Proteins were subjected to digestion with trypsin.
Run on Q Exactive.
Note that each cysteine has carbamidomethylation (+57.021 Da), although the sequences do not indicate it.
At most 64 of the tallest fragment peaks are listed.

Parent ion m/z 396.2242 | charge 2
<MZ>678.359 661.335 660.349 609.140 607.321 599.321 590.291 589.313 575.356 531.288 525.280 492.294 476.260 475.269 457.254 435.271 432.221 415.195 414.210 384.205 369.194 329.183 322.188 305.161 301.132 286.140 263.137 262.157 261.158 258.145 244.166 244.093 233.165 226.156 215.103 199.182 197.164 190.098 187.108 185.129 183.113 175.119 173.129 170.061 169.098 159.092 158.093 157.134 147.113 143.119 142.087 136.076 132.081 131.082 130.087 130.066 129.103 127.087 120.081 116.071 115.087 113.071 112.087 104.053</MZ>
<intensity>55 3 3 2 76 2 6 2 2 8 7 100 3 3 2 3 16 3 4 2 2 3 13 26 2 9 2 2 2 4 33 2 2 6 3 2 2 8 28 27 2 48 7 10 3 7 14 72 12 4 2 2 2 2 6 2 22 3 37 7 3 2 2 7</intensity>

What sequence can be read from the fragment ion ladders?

The 2+ precursor at m/z 396.2242 corresponds to a neutral mass of 790.434 Da.

We read the y series from the C-terminus, starting from water plus a proton (19.018):
y1 175.119: +156.101 = R
y2 322.188: +147.069 = F
y3 435.271: +113.083 = L/I
y4 492.294: +57.023 = G
y5 607.321: +115.027 = D
y6 678.359: +71.038 = A
Delta mass, final y ion to intact peptide (MH+): 113.08 = L/I

The matched peptide is LADGLFR, calculated mass 790.434 Da. These steps cannot tell L from I.

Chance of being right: 0.99
Assignments:
m/z 175.119: y_1
m/z 322.188: y_2
m/z 435.271: y_3
m/z 492.294: y_4
m/z 607.321: y_5
m/z 678.359: y_6
m/z 185.129: b_2
m/z 158.093: y_1-17
m/z 305.161: y_2-17
m/z 475.269: y_4-17
m/z 589.313: y_5-18
m/z 590.291: y_5-17
m/z 660.349: y_6-18
m/z 661.335: y_6-17
m/z 599.321: b_6-18
m/z 157.134: a_2
m/z 233.165: int. LF-28
m/z 244.093: int. ADG
m/z 261.158: int. LF
m/z 286.140: int. DGL
m/z 112.087: R-17 immonium
m/z 120.081: F immonium